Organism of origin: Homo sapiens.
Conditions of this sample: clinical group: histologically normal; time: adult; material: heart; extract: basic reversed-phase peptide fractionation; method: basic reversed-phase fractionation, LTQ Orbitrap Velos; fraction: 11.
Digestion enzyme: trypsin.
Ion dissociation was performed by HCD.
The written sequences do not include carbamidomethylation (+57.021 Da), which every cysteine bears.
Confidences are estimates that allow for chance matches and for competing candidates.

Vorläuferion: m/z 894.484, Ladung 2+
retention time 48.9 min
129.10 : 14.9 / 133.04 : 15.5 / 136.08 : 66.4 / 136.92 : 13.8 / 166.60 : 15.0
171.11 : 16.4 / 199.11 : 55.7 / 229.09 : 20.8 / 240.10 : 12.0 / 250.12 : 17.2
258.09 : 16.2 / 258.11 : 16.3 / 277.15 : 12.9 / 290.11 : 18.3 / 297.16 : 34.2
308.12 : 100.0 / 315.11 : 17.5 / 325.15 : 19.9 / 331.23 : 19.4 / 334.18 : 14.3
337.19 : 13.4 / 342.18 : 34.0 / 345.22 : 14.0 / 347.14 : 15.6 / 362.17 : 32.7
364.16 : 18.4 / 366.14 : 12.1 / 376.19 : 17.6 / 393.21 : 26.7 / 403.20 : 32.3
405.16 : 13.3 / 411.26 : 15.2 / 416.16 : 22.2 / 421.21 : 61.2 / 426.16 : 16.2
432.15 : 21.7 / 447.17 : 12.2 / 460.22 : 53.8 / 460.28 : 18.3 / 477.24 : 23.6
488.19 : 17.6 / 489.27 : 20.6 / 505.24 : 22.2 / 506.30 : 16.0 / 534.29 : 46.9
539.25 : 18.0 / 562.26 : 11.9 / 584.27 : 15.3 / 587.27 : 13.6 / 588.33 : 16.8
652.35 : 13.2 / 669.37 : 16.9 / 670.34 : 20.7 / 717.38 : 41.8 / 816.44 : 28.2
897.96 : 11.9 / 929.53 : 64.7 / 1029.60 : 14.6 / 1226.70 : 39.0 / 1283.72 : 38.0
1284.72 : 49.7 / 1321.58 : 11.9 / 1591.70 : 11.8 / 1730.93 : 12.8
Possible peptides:
1. LGGNYGPTVLVQ[+0.9840]QEALK | 95%
Modified residues: deamidation on Q12
Calculated mass: 1786.9465 Da
Bonds covered: 10 of 16
From protein: Branched-chain-amino-acid aminotransferase, mitochondrial (BCAT2, O15382)
Position in protein: 230-246
Taxon: Homo sapiens
Neutral mass: 1786.953 Da
Fragment ions:
y3 331.23
y4 460.28
y5 588.33
y6 717.38
y7 816.44
y8 929.53
y11 1226.70
y12 1283.72
b2 171.11
b4 342.18
b5 505.24
b6 562.26
y1-H2O 129.10
b4-NH3 325.15
a5 477.24
int GGN 229.09
int PTVL 411.26
immonium Y 136.08
y12 M+1 1284.72